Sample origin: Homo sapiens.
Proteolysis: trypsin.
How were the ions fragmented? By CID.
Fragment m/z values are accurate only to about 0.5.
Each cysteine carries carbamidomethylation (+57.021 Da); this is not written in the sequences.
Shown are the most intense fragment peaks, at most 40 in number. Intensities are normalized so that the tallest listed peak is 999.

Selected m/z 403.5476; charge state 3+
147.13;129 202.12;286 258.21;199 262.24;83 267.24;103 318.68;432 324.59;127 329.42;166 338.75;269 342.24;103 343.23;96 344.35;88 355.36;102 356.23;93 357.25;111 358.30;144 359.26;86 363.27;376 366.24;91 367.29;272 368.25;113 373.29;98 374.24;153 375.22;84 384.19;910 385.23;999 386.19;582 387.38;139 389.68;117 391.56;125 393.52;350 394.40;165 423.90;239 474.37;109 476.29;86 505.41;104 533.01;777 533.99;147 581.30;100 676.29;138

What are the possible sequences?
AKM(ox)ESLGITSR 99%

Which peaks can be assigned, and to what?
262.24	y2
267.24	y5++
338.75	b6++
358.30	b7-H2O++ or y7-H2O++
363.27	y3
367.29	y7++ or b7++
423.90	b8++
474.37	b9++
476.29	y4
505.41	y9++
533.01	y5
533.99	y5 isotope
676.29	b6

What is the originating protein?
Complement component C8 alpha chain (C8A, P07357), residues 360 to 370.